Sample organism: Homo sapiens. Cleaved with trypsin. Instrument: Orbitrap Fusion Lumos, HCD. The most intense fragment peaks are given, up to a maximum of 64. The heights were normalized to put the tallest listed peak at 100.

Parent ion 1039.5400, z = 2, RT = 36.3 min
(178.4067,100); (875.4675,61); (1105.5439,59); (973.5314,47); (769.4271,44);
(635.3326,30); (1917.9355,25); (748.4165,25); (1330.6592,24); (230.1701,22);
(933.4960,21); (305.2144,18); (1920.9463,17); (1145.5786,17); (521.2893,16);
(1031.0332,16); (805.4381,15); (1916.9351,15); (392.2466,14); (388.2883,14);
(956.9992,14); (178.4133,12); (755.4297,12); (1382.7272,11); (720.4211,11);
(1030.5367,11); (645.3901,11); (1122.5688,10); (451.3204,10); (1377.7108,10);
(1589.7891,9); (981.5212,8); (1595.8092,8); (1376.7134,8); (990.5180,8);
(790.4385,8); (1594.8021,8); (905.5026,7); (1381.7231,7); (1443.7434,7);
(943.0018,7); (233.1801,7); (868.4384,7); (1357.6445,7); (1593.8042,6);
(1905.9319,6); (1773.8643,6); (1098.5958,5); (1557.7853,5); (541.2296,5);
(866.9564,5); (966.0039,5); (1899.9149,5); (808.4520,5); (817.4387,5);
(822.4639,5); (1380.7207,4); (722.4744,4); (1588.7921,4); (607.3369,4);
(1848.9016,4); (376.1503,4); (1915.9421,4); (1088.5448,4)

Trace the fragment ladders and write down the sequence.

The precursor at m/z 1039.5400, charge 2+, has a neutral mass of 2077.065 Da.

For the y series, read from the C-terminus and start from water plus a proton (19.018):
y(n) 541.2296: +522.2118 = an unassigned stretch
y(n) 973.5314: +432.3018 = K(+304.21)
y(n) 1145.5786: +172.0472 = tentatively D + G, order unknown
y(n) 1330.6592: +185.0806 = tentatively A + N, or G + Q, order unknown
y(n) 1443.7434: +113.0842 = L/I
y(n) 1557.7853: +114.0419 = N
The gap from the last y ion to the whole peptide (MH+) is 520.29, which corresponds to tentatively D + T, or E + S, after taking off the terminal +304.21, order unknown

b ions in order from the N-terminus, measured from a proton (1.007):
b1 392.2466: +391.2393 = S with the terminal +304.21
b2 521.2893: +129.0427 = E
b3 635.3326: +114.0433 = N
b4 748.4165: +113.0839 = L/I
b5 805.4381: +57.0216 = G
b6 933.4960: +128.0579 = Q
b7 990.5180: +57.0220 = G
b8 1105.5439: +115.0259 = D

The steps fix (tmtpro)-SENLGQGDK(tmtpro)[522.2118], where a mass stands for residues that they leave open. I and L are not distinguished.

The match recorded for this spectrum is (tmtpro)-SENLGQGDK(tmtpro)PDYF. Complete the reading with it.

522.2118: PDYF, 522.211 by calculation
Total: 2077.061 Da calculated, 2077.065 Da from the precursor.

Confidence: 0.99
Ions assigned:
  305.21 whole tag
  376.15 PDY internal
  392.25 b1+
  521.29 b2+
  541.23 y4+
  607.34 a3+
  635.33 b3+
  645.39 DK(tmtpro)P internal
  720.42 a4+
  748.42 b4+
  769.43 b9++
  805.44 b5+
  808.45 K(tmtpro)PDY internal
  866.96 b11-NH3++
  875.47 b11++
  905.50 a6+
  933.50 b6+
  957.00 b12++
  973.53 y5+
  990.52 b7+
  1030.54 prec-H2O++
  1031.03 prec-NH3++
  1105.54 b8+
  1145.58 y7+
  1330.66 y9+
  1443.74 y10+
  1557.79 y11+